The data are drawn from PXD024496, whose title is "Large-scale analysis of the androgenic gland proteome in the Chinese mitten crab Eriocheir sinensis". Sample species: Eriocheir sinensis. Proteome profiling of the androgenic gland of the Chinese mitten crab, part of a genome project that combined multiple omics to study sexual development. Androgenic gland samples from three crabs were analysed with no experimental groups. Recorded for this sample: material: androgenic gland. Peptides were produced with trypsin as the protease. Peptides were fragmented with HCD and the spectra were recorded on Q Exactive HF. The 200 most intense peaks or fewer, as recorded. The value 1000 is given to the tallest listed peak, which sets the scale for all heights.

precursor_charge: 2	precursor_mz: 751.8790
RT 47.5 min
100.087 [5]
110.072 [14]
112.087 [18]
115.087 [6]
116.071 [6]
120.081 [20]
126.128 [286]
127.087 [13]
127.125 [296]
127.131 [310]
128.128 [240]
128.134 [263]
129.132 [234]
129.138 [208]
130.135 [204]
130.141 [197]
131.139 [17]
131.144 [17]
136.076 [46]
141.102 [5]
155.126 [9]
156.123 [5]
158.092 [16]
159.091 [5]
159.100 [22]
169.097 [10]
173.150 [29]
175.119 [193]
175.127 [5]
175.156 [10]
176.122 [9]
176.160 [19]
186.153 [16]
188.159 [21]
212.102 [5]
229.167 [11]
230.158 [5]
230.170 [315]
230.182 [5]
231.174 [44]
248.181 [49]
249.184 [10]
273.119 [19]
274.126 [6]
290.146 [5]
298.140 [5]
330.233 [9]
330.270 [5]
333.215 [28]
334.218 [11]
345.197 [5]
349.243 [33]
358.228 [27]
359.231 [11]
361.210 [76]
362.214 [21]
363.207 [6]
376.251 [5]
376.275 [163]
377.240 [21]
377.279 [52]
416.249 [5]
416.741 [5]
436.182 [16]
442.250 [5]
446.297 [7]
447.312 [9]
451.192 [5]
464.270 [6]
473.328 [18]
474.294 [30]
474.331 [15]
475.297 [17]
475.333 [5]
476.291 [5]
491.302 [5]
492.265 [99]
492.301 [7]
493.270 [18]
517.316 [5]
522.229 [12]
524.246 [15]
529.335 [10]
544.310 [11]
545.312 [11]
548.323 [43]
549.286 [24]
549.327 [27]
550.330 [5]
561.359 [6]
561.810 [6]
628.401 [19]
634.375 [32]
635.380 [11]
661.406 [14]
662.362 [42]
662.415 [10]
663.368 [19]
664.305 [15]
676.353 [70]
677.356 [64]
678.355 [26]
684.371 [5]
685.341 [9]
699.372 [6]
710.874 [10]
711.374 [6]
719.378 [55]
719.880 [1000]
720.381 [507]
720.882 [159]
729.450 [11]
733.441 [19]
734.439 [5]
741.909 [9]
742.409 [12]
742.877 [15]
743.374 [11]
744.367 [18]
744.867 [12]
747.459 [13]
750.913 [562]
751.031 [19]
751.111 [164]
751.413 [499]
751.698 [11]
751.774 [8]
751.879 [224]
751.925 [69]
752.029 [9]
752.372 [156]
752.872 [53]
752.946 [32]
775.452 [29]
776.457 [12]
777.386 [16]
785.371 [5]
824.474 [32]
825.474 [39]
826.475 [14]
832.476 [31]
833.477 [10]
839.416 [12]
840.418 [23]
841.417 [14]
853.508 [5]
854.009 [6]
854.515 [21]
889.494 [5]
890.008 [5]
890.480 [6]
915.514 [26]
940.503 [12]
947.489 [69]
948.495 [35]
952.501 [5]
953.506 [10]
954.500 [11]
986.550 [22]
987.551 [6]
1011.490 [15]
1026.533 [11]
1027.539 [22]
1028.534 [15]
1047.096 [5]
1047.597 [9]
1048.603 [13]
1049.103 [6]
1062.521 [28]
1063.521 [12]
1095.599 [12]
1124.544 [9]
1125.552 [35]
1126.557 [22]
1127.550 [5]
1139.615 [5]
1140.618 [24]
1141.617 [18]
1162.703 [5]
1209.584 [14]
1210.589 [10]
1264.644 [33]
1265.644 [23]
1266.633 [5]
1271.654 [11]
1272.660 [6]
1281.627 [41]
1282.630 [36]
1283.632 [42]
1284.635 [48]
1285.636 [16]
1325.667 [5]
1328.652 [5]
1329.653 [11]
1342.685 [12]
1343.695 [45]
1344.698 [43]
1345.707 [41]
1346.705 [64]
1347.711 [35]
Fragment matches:
175.119,y1 +R
290.146,y2 +D
524.246,y4 +AY
1011.490,y9
377.240,b1 +[TMT6plex]-F
492.265,b2 +D
549.286,b3 +G
775.452,b5 +IL
832.476,b6 +G
158.092,y1-17
273.119,y2-17
436.182,y3-17
664.305,y6-64
777.386,y7-64
947.489,y9-64
1062.521,y10-64
915.514,b7-64
986.550,b8-64
1264.644,b10-64
349.243,a1
464.270,a2
747.459,a5
719.880,p-64(2+)
742.877,p-18(2+)
751.879,p(2+)
112.087,Imm-R-17
120.081,Imm-F
136.076,Imm-Y
230.170,whole tag
126.128,reporter
127.125,reporter
127.131,reporter
128.128,reporter
128.134,reporter
129.132,reporter
129.138,reporter
130.135,reporter
130.141,reporter
131.139,reporter
131.144,reporter
176.122,y1 iso1
231.174,whole tag iso1
493.270,b2 iso1
720.381,p-64(2+) iso1
720.882,p-64(2+) iso2
743.374,p-18(2+) iso1
776.457,b5 iso1
833.477,b6 iso1
948.495,y9-64 iso1
987.551,b8-64 iso1
1063.521,y10-64 iso1
1265.644,b10-64 iso1
Leading candidate: [TMT6plex]-FDGILGM[Oxidation]AYDR (prob. 99%)
Modifications: a TMT 6/10/11-plex tag on the N-terminus and oxidation on M7 | Monoisotopic mass: 1501.7438 Da | Explained intensity: 58% | Cleavages seen: 8 of 10 | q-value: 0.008 | Protein match: Cathepsin D (catD, A0A2S1TY87) | Location: 169-179 | Neutral mass: 1501.743 Da | Order taken from the database: A8-Y9